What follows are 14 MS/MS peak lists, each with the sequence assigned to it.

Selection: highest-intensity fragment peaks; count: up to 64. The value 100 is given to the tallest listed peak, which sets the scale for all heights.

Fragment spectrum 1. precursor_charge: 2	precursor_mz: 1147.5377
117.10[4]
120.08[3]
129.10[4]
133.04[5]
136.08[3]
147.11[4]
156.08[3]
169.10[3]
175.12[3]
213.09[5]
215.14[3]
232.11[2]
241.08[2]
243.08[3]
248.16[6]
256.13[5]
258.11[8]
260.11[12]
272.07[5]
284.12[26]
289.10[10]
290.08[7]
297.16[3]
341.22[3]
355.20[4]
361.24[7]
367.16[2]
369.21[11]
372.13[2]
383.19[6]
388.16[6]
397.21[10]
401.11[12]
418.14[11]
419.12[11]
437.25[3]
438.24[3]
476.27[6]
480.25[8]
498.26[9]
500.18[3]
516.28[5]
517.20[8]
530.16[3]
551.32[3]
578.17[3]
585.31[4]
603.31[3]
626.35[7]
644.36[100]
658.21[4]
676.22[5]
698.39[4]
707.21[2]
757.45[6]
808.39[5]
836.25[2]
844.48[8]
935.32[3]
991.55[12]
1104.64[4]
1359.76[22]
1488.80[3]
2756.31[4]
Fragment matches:
147.11 → y1
248.16 → y2
361.24 → y3
476.27 → y4
644.36 → y6
757.45 → y7
844.48 → y8
991.55 → y9
1104.64 → y10
1359.76 → y13
1488.80 → y14
260.11 → b2
388.16 → b3
517.20 → b4
935.32 → b7
129.10 → y1-H2O
626.35 → y6-H2O
500.18 → b4-NH3
232.11 → a2
169.10 → int. PA
215.14 → int. LT
256.13 → int. PSA
258.11 → int. QE
272.07 → int. EC(+57.02)-H2O
284.12 → int. PAD
289.10 → int. C(+57.02)Q
290.08 → int. EC(+57.02)
369.21 → int. PSAI
397.21 → int. IPAD
401.11 → int. EC(+57.02)E-H2O
418.14 → int. C(+57.02)QE
419.12 → int. EC(+57.02)E
498.26 → int. PADLT
516.28 → int. PSAIF
578.17 → int. C(+57.02)QEC(+57.02)
603.31 → int. PSAIFS
120.08 → imm(F)
133.04 → imm(C(cam))
Leading candidate: VC(+57.02)QEC(+57.02)EEPSAIFSIPADLTK
Estimated probability: 0.99
Other possibilities: n/a
Chemical formula: C98H156N24O35S2
Precursor error: +0.1 ppm
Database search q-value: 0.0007
Neutral mass: 2293.061 Da

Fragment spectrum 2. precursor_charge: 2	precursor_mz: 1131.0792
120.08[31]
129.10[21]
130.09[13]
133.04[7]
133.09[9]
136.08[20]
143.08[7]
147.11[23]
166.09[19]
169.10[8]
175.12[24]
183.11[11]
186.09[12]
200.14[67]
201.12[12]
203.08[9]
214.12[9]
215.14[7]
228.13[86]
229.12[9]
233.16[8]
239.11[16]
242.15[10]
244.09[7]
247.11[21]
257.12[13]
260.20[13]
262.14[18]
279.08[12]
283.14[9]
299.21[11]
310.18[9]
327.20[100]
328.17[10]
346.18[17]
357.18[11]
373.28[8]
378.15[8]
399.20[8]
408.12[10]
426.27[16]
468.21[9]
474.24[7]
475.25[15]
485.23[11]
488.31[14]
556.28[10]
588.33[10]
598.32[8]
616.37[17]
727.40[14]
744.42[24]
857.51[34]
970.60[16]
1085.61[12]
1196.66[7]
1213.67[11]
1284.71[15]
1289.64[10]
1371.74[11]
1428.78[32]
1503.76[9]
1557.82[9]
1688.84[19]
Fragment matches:
147.11 → y1
260.20 → y2
373.28 → y3
488.31 → y4
616.37 → y5
744.42 → y6
857.51 → y7
970.60 → y8
1085.61 → y9
1213.67 → y10
1284.71 → y11
1371.74 → y12
1428.78 → y13
1557.82 → y14
1688.84 → y15
228.13 → b2
327.20 → b3
426.27 → b4
129.10 → y1-H2O
130.09 → y1-NH3
727.40 → y6-NH3
310.18 → b3-NH3
556.28 → b5-NH3
200.14 → a2
299.21 → a3
201.12 → int. DI-CO
229.12 → int. DI
242.15 → int. LQ
244.09 → int. QD
247.11 → int. VM(+15.99)
257.12 → int. QQ
279.08 → int. M(+15.99)M
346.18 → int. VVM(+15.99)
357.18 → int. QDI
378.15 → int. VM(+15.99)M
408.12 → int. M(+15.99)ME
485.23 → int. LQQD
Leading candidate: NLVVM(+15.99)MEGSAQDILQQDLLK
Estimated probability: 0.95
Other possibilities: n/a
Chemical formula: C96H165N25O33S2
Precursor error: -0.2 ppm
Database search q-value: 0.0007
Neutral mass: 2260.144 Da

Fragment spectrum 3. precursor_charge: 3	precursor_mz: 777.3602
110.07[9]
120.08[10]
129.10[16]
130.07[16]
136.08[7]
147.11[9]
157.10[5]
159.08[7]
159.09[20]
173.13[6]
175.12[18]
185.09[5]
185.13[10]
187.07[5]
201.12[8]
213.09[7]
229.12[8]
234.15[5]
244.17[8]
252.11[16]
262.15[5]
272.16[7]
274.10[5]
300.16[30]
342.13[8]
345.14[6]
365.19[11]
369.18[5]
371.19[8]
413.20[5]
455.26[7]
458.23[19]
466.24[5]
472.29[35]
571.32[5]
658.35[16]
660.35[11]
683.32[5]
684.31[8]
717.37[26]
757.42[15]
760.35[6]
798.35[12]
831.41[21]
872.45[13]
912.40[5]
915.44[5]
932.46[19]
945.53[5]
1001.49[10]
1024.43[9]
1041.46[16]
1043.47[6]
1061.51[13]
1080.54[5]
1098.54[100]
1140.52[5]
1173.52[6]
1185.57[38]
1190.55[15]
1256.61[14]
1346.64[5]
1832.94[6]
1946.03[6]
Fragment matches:
175.12 → y1
262.15 → y2
472.29 → y4
660.35 → y6
717.37 → y7
831.41 → y8
932.46 → y9
1061.51 → y10
1190.55 → y11
1346.64 → y13
252.11 → b2
365.19 → b3
466.24 → b4
684.31 → b6
798.35 → b7
1041.46 → b9
1140.52 → b10
455.26 → y4-NH3
915.44 → y9-NH3
1173.52 → y11-NH3
1024.43 → b9-NH3
345.14 → int. ETN
110.07 → imm(H)
159.09 → imm(W)
Leading candidate: NHLTAM(+15.99)NWGVEETNGGMPLSR
Estimated probability: 0.99
Other possibilities: n/a
Chemical formula: C97H152N30O33S2
Precursor error: +0.4 ppm
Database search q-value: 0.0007
Neutral mass: 2329.059 Da

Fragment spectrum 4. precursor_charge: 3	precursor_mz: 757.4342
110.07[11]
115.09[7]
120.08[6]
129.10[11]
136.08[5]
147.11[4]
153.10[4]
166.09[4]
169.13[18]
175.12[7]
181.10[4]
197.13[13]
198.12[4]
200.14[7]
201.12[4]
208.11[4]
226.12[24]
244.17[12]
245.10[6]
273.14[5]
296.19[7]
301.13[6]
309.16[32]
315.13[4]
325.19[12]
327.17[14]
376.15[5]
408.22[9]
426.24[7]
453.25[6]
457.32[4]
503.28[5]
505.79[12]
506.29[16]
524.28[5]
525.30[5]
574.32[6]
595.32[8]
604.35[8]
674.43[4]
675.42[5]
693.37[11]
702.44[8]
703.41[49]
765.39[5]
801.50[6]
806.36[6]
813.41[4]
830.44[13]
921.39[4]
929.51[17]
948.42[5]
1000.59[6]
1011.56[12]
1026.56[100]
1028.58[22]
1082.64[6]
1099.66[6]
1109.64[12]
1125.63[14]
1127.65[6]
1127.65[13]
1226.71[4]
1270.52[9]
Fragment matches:
147.11 → y1
244.17 → y2
503.28 → y5
574.32 → y6
830.44 → y8
929.51 → y9
1026.56 → y10
1125.63 → y11
226.12 → b2
129.10 → y1-H2O
813.41 → y8-NH3
208.11 → b2-H2O
408.22 → b4-NH3
604.35 → b6-NH3
703.41 → b7-NH3
1028.58 → b10-H2O
1127.65 → b11-H2O
198.12 → a2
169.13 → int. PV-CO
197.13 → int. PV
200.14 → int. AK
201.12 → int. TV
296.19 → int. PVV
309.16 → int. PQT-H2O
325.19 → int. VPQ
327.17 → int. PQT
426.24 → int. VPQT
453.25 → int. PVQQ
524.28 → int. PVQQA
525.30 → int. PQTVV
595.32 → int. PVQQAA
Leading candidate: QPAKPVVPQTVVPVQQAASTPK
Estimated probability: 0.90
Other possibilities: n/a
Chemical formula: C102H172N28O30
Precursor error: +0.6 ppm
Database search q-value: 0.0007
Neutral mass: 2269.281 Da

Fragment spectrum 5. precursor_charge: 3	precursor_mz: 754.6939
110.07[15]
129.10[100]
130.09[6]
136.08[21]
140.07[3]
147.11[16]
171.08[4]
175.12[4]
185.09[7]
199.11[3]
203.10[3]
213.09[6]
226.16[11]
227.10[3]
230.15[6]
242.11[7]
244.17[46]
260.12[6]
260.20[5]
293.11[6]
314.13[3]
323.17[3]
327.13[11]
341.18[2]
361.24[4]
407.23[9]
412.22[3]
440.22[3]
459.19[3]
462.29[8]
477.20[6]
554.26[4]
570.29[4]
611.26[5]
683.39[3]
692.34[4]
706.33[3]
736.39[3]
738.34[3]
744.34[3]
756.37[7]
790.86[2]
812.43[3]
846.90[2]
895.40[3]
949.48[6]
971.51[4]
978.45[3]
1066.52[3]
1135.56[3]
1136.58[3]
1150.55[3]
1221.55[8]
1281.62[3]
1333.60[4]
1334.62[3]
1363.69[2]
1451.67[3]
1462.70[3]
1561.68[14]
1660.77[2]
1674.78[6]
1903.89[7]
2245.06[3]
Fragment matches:
147.11 → y1
244.17 → y2
407.23 → y3
570.29 → y4
812.43 → y6
949.48 → y7
1150.55 → y9
1903.89 → y16
846.90 → b15^2
129.10 → y1-H2O
130.09 → y1-NH3
226.16 → y2-H2O
1333.60 → y11-NH3
213.09 → b2-H2O
341.18 → b3-H2O
1561.68 → b14-H2O
1674.78 → b15-H2O
203.10 → a2
327.13 → int. PDN
440.22 → int. IYY
554.26 → int. PDNLN
110.07 → imm(H)
136.08 → imm(Y)
Leading candidate: ETKPDNLNEANSHEIYYPK
Estimated probability: 0.90
Other possibilities: n/a
Chemical formula: C99H148N26O35
Precursor error: -0.1 ppm
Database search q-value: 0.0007
Neutral mass: 2261.060 Da

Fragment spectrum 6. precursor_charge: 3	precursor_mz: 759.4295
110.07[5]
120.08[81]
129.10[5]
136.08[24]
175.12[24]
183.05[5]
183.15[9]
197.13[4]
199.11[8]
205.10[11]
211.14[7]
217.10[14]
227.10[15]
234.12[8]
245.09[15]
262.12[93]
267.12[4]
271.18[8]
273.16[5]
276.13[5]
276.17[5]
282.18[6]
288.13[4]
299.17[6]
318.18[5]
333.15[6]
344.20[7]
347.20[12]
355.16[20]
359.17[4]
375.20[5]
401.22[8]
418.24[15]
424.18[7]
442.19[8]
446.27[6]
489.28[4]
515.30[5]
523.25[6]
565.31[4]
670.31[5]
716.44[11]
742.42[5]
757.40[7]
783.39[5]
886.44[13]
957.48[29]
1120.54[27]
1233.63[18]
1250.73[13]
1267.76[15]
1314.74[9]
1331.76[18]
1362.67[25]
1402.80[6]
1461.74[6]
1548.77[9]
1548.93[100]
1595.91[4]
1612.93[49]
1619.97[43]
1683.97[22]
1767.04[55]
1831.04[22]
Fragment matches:
175.12 → y1
1331.76 → y12
1402.80 → y13
1612.93 → y15
1683.97 → y16
1831.04 → y17
205.10 → b2
276.13 → b3
333.15 → b4
1267.76 → y12-CH4SO
1314.74 → y12-NH3
1548.93 → y15-CH4SO
1595.91 → y15-NH3
1619.97 → y16-CH4SO
1767.04 → y17-CH4SO
282.18 → int. APL
299.17 → int. GAGL
318.18 → int. GLF
120.08 → imm(F)
Leading candidate: FGAGLFAPLAPPRPIM(+15.99)APPLAR
Estimated probability: 0.90
Other possibilities: n/a
Chemical formula: C108H170N28O24S
Precursor error: +0.1 ppm
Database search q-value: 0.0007
Neutral mass: 2275.267 Da

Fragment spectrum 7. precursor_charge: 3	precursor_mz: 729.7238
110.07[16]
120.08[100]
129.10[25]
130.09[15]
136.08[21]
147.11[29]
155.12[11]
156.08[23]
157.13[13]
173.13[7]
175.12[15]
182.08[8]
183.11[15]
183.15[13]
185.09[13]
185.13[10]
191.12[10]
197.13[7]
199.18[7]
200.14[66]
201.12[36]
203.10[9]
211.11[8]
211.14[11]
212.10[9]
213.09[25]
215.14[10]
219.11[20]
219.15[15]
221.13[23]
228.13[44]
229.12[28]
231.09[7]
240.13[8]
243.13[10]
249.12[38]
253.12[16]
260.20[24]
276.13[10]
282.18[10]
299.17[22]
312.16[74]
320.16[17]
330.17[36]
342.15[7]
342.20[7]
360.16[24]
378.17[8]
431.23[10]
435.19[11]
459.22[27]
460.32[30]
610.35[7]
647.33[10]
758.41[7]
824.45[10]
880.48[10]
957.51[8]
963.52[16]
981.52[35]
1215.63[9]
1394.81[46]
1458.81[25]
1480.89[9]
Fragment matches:
147.11 → y1
260.20 → y2
963.52 → y8
228.13 → b2
299.17 → b3
129.10 → y1-H2O
130.09 → y1-NH3
211.11 → b2-NH3
200.14 → a2
320.16 → int. ATF
110.07 → imm(H)
120.08 → imm(F)
Leading candidate: NLALEATFINHNFSQQVLK
Estimated probability: 0.90
Other possibilities: n/a
Chemical formula: C99H155N27O29
Precursor error: +0.5 ppm
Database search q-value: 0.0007
Neutral mass: 2186.150 Da

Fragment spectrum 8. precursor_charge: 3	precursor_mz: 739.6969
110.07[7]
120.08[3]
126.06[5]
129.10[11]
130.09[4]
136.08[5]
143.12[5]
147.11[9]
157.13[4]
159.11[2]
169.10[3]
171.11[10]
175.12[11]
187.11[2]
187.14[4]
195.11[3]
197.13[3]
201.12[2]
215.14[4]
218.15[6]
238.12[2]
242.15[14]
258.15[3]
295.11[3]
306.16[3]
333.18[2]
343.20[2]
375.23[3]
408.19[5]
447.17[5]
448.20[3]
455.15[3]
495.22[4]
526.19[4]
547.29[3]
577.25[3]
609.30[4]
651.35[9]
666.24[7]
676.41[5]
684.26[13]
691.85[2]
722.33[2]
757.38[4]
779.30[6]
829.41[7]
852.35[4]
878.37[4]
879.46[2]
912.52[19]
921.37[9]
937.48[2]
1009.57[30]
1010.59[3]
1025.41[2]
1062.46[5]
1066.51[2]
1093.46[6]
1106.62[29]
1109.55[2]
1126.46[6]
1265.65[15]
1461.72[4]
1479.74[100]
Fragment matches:
147.11 → y1
912.52 → y9
1009.57 → y10
1106.62 → y11
455.15 → b4
526.19 → b5
684.26 → b7
852.35 → b9
129.10 → y1-H2O
130.09 → y1-NH3
258.15 → y2-H2O
666.24 → b7-H2O
921.37 → b10-H2O
1093.46 → b12-H2O
242.15 → int. AAV
110.07 → imm(H)
Leading candidate: DDSHAGTPASATPPPAINAAVEK
Estimated probability: 0.90
Other possibilities: n/a
Chemical formula: C94H149N27O35
Precursor error: -0.9 ppm
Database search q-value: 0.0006
Neutral mass: 2216.069 Da

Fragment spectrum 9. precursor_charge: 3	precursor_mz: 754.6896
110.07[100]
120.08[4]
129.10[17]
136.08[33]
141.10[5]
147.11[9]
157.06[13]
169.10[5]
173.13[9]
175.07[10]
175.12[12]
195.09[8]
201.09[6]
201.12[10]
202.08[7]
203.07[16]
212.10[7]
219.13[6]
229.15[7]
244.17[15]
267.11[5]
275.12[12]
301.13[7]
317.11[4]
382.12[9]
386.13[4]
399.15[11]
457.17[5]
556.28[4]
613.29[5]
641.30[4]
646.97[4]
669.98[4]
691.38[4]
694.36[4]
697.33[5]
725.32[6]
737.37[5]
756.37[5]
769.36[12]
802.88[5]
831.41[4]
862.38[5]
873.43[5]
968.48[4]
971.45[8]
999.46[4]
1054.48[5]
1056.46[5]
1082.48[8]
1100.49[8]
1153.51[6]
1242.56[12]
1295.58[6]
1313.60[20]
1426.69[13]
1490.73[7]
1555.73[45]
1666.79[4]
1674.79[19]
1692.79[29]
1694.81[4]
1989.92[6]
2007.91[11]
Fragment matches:
219.13 → y2
769.36 → y14^2
1674.79 → y15
203.07 → b2
317.11 → b3
725.32 → b7
862.38 → b8
1100.49 → b10
1242.56 → b12
1313.60 → b13
1426.69 → b14
1555.73 → b15
1692.79 → b16
201.12 → y2-H2O
386.13 → b4-H2O
457.17 → b5-H2O
1082.48 → b10-H2O
1153.51 → b11-H2O
1295.58 → b13-H2O
175.07 → a2
202.08 → int. NS
267.11 → int. EH
275.12 → int. HH
301.13 → int. HY
110.07 → imm(H)
136.08 → imm(Y)
Leading candidate: SDNSALHHHTAAALEHYTSIS
Estimated probability: 0.99
Other possibilities: n/a
Chemical formula: C96H144N30O34
Precursor error: +0.4 ppm
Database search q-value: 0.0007
Neutral mass: 2261.047 Da

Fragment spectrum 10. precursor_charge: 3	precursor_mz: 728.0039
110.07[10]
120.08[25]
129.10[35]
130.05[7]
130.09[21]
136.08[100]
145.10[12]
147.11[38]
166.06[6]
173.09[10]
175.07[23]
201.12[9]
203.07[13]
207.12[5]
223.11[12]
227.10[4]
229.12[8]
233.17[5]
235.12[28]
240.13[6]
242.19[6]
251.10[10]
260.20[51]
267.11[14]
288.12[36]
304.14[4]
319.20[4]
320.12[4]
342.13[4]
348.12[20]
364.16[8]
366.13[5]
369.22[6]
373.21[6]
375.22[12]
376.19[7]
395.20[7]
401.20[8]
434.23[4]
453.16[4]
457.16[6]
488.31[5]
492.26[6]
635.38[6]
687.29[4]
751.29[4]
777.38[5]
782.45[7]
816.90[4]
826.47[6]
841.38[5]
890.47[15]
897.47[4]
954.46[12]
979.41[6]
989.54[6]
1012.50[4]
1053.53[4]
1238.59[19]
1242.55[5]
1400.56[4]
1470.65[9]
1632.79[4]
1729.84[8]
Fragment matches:
147.11 → y1
260.20 → y2
375.22 → y3
488.31 → y4
635.38 → y5
782.45 → y6
897.47 → y7
1012.50 → y8
1238.59 → y10
1632.79 → y13
816.90 → y13^2
1729.84 → y14
203.07 → b2
366.13 → b3
453.16 → b4
1400.56 → b12
129.10 → y1-H2O
130.09 → y1-NH3
242.19 → y2-H2O
348.12 → b3-H2O
175.07 → a2
201.12 → int. ID-CO
207.12 → int. PH-CO
223.11 → int. SY-CO
227.10 → int. PE
229.12 → int. ID
235.12 → int. PH
251.10 → int. SY
267.11 → int. HE
342.13 → int. PED
364.16 → int. PHE
376.19 → int. FID
395.20 → int. HEK
457.16 → int. PEDD
492.26 → int. PHEK
751.29 → int. PEDDFF
110.07 → imm(H)
120.08 → imm(F)
136.08 → imm(Y)
Leading candidate: DSYSPHEKPEDDFFIDLK
Estimated probability: 0.99
Other possibilities: n/a
Chemical formula: C99H140N22O34
Precursor error: -0.2 ppm
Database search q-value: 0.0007
Neutral mass: 2180.990 Da

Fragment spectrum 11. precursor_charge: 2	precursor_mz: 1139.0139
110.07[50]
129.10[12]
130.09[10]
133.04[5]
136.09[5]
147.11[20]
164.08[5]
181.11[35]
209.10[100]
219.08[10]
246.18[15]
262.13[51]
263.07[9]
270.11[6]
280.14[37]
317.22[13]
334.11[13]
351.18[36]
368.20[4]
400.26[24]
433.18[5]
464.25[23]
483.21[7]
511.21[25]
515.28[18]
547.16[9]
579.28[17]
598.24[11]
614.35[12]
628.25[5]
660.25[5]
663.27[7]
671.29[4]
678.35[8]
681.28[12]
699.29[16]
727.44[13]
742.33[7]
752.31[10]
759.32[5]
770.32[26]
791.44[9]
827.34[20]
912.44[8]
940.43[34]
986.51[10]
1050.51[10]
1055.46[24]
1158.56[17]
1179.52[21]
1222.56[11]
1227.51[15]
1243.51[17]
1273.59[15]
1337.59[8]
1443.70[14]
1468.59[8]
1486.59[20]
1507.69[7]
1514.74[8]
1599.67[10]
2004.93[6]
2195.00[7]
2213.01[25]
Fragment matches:
147.11 → y1
246.18 → y2
317.22 → y3
464.25 → y4
579.28 → y5
678.35 → y6
791.44 → y7
1050.51 → y10
1222.56 → y12
1337.59 → y13
1507.69 → y15
209.10 → b2
280.14 → b3
351.18 → b4
511.21 → b5
598.24 → b6
699.29 → b7
770.32 → b8
827.34 → b9
940.43 → b10
1055.46 → b11
1227.51 → b13
1486.59 → b16
1599.67 → b17
129.10 → y1-H2O
130.09 → y1-NH3
400.26 → y4-CH4SO
515.28 → y5-CH4SO
614.35 → y6-CH4SO
727.44 → y7-CH4SO
986.51 → y10-CH4SO
1158.56 → y12-CH4SO
1273.59 → y13-CH4SO
1443.70 → y15-CH4SO
1514.74 → y16-CH4SO
2004.93 → y21-CH4SO
262.13 → b3-H2O
681.28 → b7-H2O
752.31 → b8-H2O
1468.59 → b16-H2O
181.11 → a2
483.21 → a5
671.29 → a7
742.33 → a8
912.44 → a10
219.08 → int. M(+15.99)A
263.07 → int. DM(+15.99)
334.11 → int. DM(+15.99)A
433.18 → int. VDM(+15.99)A
110.07 → imm(H)
133.04 → imm(C(cam))
Leading candidate: HAAAC(+57.02)STAGIDGDSGDIVDM(+15.99)AVK
Estimated probability: 0.99
Other possibilities: n/a
Chemical formula: C91H149N27O37S2
Precursor error: +3.7 ppm
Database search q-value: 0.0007
Neutral mass: 2276.013 Da

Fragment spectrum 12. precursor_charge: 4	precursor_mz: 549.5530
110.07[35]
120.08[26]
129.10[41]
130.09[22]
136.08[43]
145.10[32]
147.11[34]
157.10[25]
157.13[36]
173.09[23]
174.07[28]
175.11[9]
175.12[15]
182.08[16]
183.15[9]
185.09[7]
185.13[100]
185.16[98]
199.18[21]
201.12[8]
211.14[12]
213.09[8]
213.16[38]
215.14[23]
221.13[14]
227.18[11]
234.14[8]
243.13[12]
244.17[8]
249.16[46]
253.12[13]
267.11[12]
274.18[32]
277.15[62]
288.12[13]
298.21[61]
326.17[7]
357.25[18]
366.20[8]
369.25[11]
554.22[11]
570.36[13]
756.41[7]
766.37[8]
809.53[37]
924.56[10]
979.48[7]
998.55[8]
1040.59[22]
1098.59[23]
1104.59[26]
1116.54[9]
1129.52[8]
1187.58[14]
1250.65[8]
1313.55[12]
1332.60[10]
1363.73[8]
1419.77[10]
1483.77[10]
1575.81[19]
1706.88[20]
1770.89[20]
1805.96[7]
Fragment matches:
147.11 → y1
234.14 → y2
1104.59 → y9
1483.77 → y12
1770.89 → y15
213.16 → b2
129.10 → y1-H2O
130.09 → y1-NH3
1040.59 → y9-CH4SO
1419.77 → y12-CH4SO
1706.88 → y15-CH4SO
1805.96 → y16-CH4SO
185.16 → a2
288.12 → int. GTE
110.07 → imm(H)
136.08 → imm(Y)
Leading candidate: VLLVGTEHELPYM(+15.99)RPPLSK
Estimated probability: 0.90
Other possibilities: n/a
Chemical formula: C100H163N25O28S
Precursor error: +0.4 ppm
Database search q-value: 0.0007
Neutral mass: 2194.183 Da

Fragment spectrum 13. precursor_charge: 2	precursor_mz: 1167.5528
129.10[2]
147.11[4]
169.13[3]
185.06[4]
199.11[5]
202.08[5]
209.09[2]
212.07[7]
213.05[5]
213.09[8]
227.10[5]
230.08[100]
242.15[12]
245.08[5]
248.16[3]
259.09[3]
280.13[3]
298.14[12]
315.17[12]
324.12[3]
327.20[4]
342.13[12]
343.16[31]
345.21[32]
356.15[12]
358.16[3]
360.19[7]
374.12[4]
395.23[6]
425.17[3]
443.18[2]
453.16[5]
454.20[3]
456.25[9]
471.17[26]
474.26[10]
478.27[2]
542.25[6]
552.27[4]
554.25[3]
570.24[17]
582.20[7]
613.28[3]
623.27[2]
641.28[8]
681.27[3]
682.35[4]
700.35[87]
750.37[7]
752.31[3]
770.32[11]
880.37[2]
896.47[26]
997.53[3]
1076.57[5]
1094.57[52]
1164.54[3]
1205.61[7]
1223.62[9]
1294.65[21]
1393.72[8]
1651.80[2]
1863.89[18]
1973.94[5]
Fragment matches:
147.11 → y1
248.16 → y2
345.21 → y3
474.26 → y4
700.35 → y6
896.47 → y8
997.53 → y9
1094.57 → y10
1223.62 → y11
1294.65 → y12
1393.72 → y13
1651.80 → y15
1863.89 → y17
230.08 → b2
343.16 → b3
129.10 → y1-H2O
327.20 → y3-H2O
456.25 → y4-H2O
1076.57 → y10-H2O
1205.61 → y11-H2O
1973.94 → y18-H2O
212.07 → b2-H2O
213.05 → b2-NH3
454.20 → b4-NH3
202.08 → a2
315.17 → a3
199.11 → int. PT
209.09 → int. EP-H2O
213.09 → int. PD
227.10 → int. EP
242.15 → int. IQ
245.08 → int. DE
259.09 → int. EE
280.13 → int. AEP-H2O
298.14 → int. AEP
324.12 → int. PDE-H2O
342.13 → int. PDE
356.15 → int. PEE
358.16 → int. EEV
374.12 → int. DEE
395.23 → int. PTPV
471.17 → int. PDEE
554.25 → int. PEEPT
570.24 → int. PDEEV
641.28 → int. PDEEVA
Leading candidate: DNIQPDEEVAEPTPVPEEPTK
Estimated probability: 0.99
Other possibilities: n/a
Chemical formula: C100H156N24O40
Precursor error: -0.0 ppm
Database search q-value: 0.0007
Neutral mass: 2333.091 Da

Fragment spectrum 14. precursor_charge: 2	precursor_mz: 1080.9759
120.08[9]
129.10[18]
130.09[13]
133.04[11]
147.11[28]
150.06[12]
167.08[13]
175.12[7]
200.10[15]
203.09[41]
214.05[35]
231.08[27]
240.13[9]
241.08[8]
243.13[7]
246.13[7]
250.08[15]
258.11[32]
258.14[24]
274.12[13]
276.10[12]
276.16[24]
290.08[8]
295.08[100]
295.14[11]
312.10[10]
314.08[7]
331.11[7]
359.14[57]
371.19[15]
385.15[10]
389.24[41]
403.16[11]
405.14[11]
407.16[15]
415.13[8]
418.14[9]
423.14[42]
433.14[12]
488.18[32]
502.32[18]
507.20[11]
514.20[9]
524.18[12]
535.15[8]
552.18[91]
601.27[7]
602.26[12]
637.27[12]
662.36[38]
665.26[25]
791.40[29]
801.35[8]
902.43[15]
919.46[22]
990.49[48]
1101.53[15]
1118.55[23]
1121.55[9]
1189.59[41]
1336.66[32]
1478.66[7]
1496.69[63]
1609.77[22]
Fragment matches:
147.11 → y1
276.16 → y2
389.24 → y3
502.32 → y4
662.36 → y5
791.40 → y6
919.46 → y7
990.49 → y8
1118.55 → y9
1189.59 → y10
1336.66 → y11
1496.69 → y12
1609.77 → y13
295.08 → b2
423.14 → b3
552.18 → b4
665.26 → b5
129.10 → y1-H2O
130.09 → y1-NH3
258.14 → y2-H2O
902.43 → y7-NH3
1101.53 → y9-NH3
231.08 → b2-CH4SO
359.14 → b3-CH4SO
488.18 → b4-CH4SO
535.15 → b4-NH3
524.18 → a4
637.27 → a5
200.10 → int. AQ
243.13 → int. EI
246.13 → int. IC(+57.02)-CO
258.11 → int. QE
274.12 → int. IC(+57.02)
276.10 → int. M(+15.99)Q
290.08 → int. EC(+57.02)
371.19 → int. QEI
385.15 → int. EIC(+57.02)-H2O
403.16 → int. EIC(+57.02)
405.14 → int. M(+15.99)QE
418.14 → int. QEC(+57.02)
507.20 → int. C(+57.02)FAQ
120.08 → imm(F)
133.04 → imm(C(cam))
Leading candidate: M(+15.99)M(+15.99)QEIC(+57.02)FAQAQEC(+57.02)ILEK
Estimated probability: 0.99
Other possibilities: n/a
Chemical formula: C89H145N23O31S4
Precursor error: +0.6 ppm
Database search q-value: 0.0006
Neutral mass: 2159.937 Da

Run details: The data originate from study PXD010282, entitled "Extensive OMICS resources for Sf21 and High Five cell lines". The study covers Spodoptera frugiperda and Trichoplusia ni. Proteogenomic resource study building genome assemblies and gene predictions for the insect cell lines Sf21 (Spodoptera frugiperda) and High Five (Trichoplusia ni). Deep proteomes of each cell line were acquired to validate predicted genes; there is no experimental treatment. Digest: trypsin. Fragments with a clear isotope pattern were recalculated as singly charged ions.